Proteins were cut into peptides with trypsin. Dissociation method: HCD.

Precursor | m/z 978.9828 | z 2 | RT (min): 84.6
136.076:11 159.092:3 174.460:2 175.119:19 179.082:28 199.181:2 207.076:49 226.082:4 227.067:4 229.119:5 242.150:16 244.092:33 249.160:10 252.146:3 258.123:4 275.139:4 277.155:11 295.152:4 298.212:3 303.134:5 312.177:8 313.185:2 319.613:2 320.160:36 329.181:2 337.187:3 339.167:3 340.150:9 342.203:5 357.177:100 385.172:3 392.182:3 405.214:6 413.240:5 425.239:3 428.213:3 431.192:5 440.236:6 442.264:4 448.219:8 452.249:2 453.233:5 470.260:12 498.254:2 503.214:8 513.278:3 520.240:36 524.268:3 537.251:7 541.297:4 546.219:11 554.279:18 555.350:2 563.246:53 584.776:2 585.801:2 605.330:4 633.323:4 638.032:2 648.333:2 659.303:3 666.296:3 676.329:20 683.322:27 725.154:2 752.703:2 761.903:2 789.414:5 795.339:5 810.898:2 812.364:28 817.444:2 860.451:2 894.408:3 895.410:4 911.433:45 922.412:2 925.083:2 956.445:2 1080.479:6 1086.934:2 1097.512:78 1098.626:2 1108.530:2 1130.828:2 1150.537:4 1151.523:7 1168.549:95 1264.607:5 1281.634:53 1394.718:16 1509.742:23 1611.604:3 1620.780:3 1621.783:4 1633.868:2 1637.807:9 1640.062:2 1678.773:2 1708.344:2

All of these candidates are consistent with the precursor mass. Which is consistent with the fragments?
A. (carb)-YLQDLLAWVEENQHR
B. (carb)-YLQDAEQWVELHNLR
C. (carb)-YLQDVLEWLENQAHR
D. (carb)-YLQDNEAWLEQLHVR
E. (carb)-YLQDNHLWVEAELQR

The answer is (carb)-YLQDLLAWVEENQHR, option A. Count of matched b and y ions: 21 for A, 8 for B, 10 for C, 8 for D and 8 for E.

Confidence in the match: 99%
Marked peaks:
* 136.076 = imm. Y
* 159.092 = imm. W
* 175.119 = y1
* 179.082 = a1
* 207.076 = b1
* 229.119 = int. DL
* 242.150 = int. LQ
* 244.092 = int. QD
* 258.123 = int. AW
* 295.152 = y2-NH3
* 298.212 = int. LLA
* 312.177 = y2
* 320.160 = b2
* 342.203 = int. DLL
* 357.177 = int. LQD
* 413.240 = int. DLLA
* 431.192 = b3-NH3
* 440.236 = y3
* 448.219 = b3
* 470.260 = int. LQDL
* 537.251 = y4-NH3
* 546.219 = b4-NH3
* 554.279 = y4
* 563.246 = b4
* 584.776 = y9^2
* 648.333 = a5
* 659.303 = b5-NH3
* 666.296 = y5-NH3
* 676.329 = b5
* 683.322 = y5
* 789.414 = b6
* 795.339 = y6-NH3
* 810.898 = y13-NH3^2
* 812.364 = y6
* 860.451 = b7
* 894.408 = y7-NH3
* 895.410 = y7-NH3 iso1
* 911.433 = y7
* 1080.479 = y8-NH3
* 1097.512 = y8
* 1150.537 = y9-H2O
* 1151.523 = y9-NH3
* 1168.549 = y9
* 1264.607 = y10-NH3
* 1281.634 = y10
* 1394.718 = y11
* 1509.742 = y12
* 1620.780 = y13-NH3
* 1621.783 = y13-NH3 iso1
* 1637.807 = y13